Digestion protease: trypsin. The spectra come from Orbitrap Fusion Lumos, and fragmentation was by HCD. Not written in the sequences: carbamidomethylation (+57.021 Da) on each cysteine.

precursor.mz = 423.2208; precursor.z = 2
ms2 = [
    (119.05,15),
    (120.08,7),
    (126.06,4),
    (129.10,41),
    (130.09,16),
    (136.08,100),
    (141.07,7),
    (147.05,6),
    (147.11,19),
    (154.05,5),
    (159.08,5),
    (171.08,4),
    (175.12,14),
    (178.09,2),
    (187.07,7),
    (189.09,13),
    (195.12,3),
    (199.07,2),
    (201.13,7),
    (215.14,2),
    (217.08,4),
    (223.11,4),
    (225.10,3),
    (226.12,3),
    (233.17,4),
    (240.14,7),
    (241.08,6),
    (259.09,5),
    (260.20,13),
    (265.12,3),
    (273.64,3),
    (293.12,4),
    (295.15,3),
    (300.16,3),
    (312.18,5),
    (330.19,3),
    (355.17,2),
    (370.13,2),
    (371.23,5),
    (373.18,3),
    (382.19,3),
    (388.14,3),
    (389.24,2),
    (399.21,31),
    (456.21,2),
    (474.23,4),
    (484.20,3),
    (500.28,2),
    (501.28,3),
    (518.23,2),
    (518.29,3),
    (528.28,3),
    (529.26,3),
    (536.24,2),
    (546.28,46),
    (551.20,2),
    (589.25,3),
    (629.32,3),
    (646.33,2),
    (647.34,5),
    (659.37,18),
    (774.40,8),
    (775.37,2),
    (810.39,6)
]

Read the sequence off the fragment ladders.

Precursor m/z 423.2208 at 2+ works out to 844.427 Da neutral mass.

Reading from the C-terminal end, the y series starts at water plus a proton (19.018):
y1 175.12: +156.10 = R
y2 312.18: +137.06 = H
y3 399.21: +87.03 = S
y4 546.28: +147.07 = F
y5 659.37: +113.09 = L/I
y6 774.40: +115.03 = D
Whole peptide (MH+) minus the last y ion: 71.03 = A

b ions, from the N-terminus, starting at a proton (1.007):
b? 187.07: +186.06 = possibly W, or A + D, or E + G
b? 300.16: +113.09 = L/I

This spectrum was matched to ADLFSHR, which has a computed mass of 844.419 Da. The ladders do not distinguish L from I.

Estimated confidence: 0.99
Peak assignments: 546.28 (y4), 399.21 (y3), 659.37 (y5), 175.12 (y1), 774.40 (y6), 187.07 (b2), 120.08 (Imm-F), 312.18 (y2), 159.08 (a2), 382.19 (y3-NH3), 529.26 (y4-NH3), 330.19 (y5^2), 295.15 (y2-NH3), 528.28 (y4-H2O), 300.16 (b3), 273.64 (y4^2)